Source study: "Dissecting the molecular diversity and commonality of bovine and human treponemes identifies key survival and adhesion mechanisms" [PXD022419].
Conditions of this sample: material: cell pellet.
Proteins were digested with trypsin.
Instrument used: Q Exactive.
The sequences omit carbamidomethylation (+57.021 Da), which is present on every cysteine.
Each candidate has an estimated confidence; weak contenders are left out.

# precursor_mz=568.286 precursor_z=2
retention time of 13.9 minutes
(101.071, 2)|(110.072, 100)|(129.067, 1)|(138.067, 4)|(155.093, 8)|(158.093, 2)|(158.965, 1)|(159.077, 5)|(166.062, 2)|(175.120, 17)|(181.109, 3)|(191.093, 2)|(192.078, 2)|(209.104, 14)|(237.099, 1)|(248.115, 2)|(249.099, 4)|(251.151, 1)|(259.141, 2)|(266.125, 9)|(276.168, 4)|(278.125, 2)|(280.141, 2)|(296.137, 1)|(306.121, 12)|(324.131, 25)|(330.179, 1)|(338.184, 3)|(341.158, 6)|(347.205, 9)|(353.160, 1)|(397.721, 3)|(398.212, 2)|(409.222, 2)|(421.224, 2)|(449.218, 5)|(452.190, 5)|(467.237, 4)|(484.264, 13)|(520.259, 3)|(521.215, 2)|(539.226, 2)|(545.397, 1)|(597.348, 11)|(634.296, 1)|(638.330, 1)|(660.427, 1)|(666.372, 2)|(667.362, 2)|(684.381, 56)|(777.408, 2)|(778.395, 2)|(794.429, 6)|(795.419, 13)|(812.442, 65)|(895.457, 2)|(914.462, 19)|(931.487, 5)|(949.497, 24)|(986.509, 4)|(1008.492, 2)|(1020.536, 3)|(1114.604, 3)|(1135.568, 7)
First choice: DAHQSLHATR
Confidence: 0.99
PTMs: none
Molecular formula: C46H74N18O16
Observed mass: 1134.557 Da
Order taken from the database: none
What each peak is: 175.120 (y1), 276.168 (y2), 347.205 (y3), 484.264 (y4), 597.348 (y5), 684.381 (y6), 812.442 (y7), 949.497 (y8), 1020.536 (y9), 324.131 (b3), 452.190 (b4), 539.226 (b5), 158.093 (y1-NH3), 259.141 (y2-NH3), 330.179 (y3-NH3), 467.237 (y4-NH3), 666.372 (y6-H2O), 794.429 (y7-H2O), 795.419 (y7-NH3), 397.721 (y7-H2O++), 398.212 (y7-NH3++), 931.487 (y8-H2O), 306.121 (b3-H2O), 521.215 (b5-H2O), 634.296 (b6-H2O), 159.077 (a2), 296.137 (a3), 1135.568 (p), 181.109 (internal-AH-CO), 209.104 (internal-AH), 251.151 (internal-LH), 266.125 (internal-HQ), 338.184 (internal-SLH), 353.160 (internal-HQS), 409.222 (internal-SLHA), 101.071 (Imm-Q), 110.072 (Imm-H)